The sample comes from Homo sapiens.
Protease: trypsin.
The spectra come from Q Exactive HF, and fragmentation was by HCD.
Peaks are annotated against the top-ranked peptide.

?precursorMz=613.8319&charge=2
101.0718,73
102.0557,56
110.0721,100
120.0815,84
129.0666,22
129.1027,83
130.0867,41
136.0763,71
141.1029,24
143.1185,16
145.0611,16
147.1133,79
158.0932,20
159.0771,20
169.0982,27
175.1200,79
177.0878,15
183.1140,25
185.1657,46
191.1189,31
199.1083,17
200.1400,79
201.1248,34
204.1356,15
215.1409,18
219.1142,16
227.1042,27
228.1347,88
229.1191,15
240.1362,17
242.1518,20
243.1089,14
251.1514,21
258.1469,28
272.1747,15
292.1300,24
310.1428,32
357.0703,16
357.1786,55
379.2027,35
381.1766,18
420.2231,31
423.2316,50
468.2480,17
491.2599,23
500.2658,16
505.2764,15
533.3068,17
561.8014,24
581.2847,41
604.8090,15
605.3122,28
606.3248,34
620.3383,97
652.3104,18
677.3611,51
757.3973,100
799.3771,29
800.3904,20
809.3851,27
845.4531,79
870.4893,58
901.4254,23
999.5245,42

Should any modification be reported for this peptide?
None.

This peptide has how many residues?
Number of residues: 11.

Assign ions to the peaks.
102.0557 [imm. E]; 110.0721 [imm. H]; 158.0932 [y1-17]; 175.1200 [y1]; 200.1400 [a2]; 228.1347 [b2]; 357.1786 [b3]; 379.2027 [y7(2+)]; 420.2231 [y4]; 491.2599 [y9-18(2+)]; 500.2658 [y9(2+)]; 533.3068 [y5]; 605.3122 [precursor-17(2+)]; 620.3383 [y6]; 757.3973 [y7]; 870.4893 [y8]; 999.5245 [y9]

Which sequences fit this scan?
NLELHSLSTGR
Probability: 0.99

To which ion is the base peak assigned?
At m/z 757.3973 the ion is y7, which denotes the last 7 residues (HSLSTGR), charge 1+.

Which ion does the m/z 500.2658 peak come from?
Ion y9(2+) is the peak at m/z 500.2658: the last 9 residues (ELHSLSTGR), charge 2+.

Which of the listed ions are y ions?
y1, y4, y5, y6, y7, y8 and y9.

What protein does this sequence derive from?
Proteasome subunit beta type-7 (PSMB7, Q99436), residues 105 to 115.